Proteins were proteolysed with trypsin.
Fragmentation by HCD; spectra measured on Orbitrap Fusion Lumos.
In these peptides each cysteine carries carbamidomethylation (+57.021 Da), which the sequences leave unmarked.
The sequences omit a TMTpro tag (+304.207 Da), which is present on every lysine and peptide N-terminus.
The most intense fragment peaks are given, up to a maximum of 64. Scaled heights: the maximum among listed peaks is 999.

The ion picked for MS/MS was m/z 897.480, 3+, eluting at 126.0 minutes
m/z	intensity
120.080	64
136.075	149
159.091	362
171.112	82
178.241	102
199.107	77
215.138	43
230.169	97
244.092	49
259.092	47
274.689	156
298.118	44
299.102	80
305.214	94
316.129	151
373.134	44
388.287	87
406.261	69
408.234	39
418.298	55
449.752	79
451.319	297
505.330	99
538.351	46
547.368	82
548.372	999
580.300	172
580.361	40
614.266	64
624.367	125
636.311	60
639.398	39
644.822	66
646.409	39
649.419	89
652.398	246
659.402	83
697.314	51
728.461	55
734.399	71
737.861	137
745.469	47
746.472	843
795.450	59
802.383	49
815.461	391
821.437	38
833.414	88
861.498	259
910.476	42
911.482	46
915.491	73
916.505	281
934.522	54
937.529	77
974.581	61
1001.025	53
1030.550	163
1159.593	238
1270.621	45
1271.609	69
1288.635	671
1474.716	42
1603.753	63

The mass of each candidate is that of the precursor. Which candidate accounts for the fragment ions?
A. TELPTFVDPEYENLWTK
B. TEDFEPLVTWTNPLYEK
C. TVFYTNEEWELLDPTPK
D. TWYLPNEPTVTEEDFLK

C, that is, TVFYTNEEWELLDPTPK.

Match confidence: firm
Assigned peaks: 120.080 (imm F); 136.075 (imm Y); 159.091 (imm W); 171.112 (PT-CO internal); 199.107 (PT internal); 244.092 (NE internal); 259.092 (EE internal); 274.689 (y2++); 298.118 (EW-H2O internal); 305.214 (intact tag); 316.129 (EW internal); 373.134 (NEE internal); 406.261 (b1); 451.319 (y1); 505.330 (b2); 548.372 (y2); 649.419 (y3); 652.398 (b3); 728.461 (y4-H2O); 746.472 (y4); 815.461 (b4); 861.498 (y5); 916.505 (b5); 974.581 (y6); 1030.550 (b6); 1159.593 (b7); 1270.621 (b8-H2O); 1271.609 (b8-NH3); 1288.635 (b8); 1474.716 (b9); 1603.753 (b10)